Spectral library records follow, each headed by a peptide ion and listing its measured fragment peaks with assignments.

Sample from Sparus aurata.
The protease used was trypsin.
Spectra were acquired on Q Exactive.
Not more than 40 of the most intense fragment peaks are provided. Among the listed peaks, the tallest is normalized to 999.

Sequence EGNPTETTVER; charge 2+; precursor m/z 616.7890
(86.0963; 243);(87.0551; 340) <N immonium>;(87.3124; 196);(92.6130; 216);(101.0706; 178);(102.0546; 424) <a1>
(110.0707; 161);(110.5064; 175);(129.0649; 196);(129.1014; 363);(130.0854; 186);(133.0597; 316)
(144.3326; 238);(147.1117; 280);(157.0960; 184);(169.0596; 217) <b2-H2O>;(171.1114; 277);(175.1176; 680) <y1>
(181.0958; 165);(196.4572; 183);(212.1015; 203) <NP internal>;(221.0926; 155);(226.1172; 212);(246.1791; 174)
(249.0883; 290);(282.8933; 235);(283.1014; 346) <b3-H2O>;(442.0329; 224);(466.7344; 572) <y8^2+>;(492.2572; 409)
(504.2733; 258) <y4>;(583.7485; 252);(605.3191; 324) <y5>;(608.2701; 178) <parent-NH3^2+>;(734.3615; 637) <y6>;(758.3940; 354)
(785.8011; 281);(835.4052; 377) <y7>;(932.4604; 999) <y8>;(983.4991; 251)
Assignment confidence: 0.99

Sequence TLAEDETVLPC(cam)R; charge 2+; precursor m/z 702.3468
(101.0708; 215);(102.0549; 223) <E immonium>;(110.0710; 195);(115.0863; 103);(120.0804; 247);(129.1017; 509)
(130.0856; 210);(136.0751; 278);(143.1171; 101);(147.1120; 280);(155.0808; 97);(171.1117; 107)
(173.0911; 108) <AE-CO internal>;(173.1278; 91) <TV-CO internal>;(175.1182; 278) <y1>;(185.0911; 110);(187.1431; 999) <a2>;(201.0859; 111) <AE internal>
(201.1223; 170) <TV internal>;(215.1379; 598) <b2>;(216.0969; 87);(258.1438; 85);(286.1746; 139) <b3>;(415.1742; 117) <y3-NH3>
(432.1999; 604) <y3>;(504.3161; 96);(545.2833; 378) <y4>;(644.3511; 211) <y5>;(645.8206; 88);(653.3279; 139)
(669.3497; 129);(669.8482; 136);(681.3093; 137);(745.3979; 281) <y6>;(841.3857; 100) <b8-H2O>;(872.4564; 361)
(874.4401; 179) <y7>;(989.4657; 324) <y8>;(1118.5083; 262) <y9>;(1189.5461; 420) <y10>
Assignment confidence: 0.99

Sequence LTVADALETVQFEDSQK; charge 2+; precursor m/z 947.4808
(136.0750; 999);(138.0542; 480);(147.1119; 526) <y1>;(169.1323; 304);(171.1118; 334);(175.1177; 320)
(185.0909; 288);(197.1276; 487) <b2-H2O>;(201.1221; 497);(204.0854; 351);(211.1429; 521);(213.0858; 487)
(215.1379; 450) <b2>;(227.1739; 408);(242.1485; 323);(296.1955; 646) <b3-H2O>;(298.2112; 315);(355.2314; 299)
(379.1582; 560);(477.2277; 439) <y4>;(526.2269; 512);(553.2960; 323) <b6-H2O>;(576.2413; 412);(615.2725; 527)
(718.3419; 363);(753.3376; 388) <y6>;(772.8464; 271);(881.3958; 339) <y7>;(913.3684; 377);(980.4664; 322) <y8>
(1081.5065; 675) <y9>;(1210.5938; 833);(1211.5498; 469);(1270.6465; 396);(1281.6406; 523);(1312.5728; 334)
(1323.6362; 459) <y11>;(1352.6816; 299);(1394.6700; 285) <y12>;(1581.7377; 283)
Assignment confidence: 0.90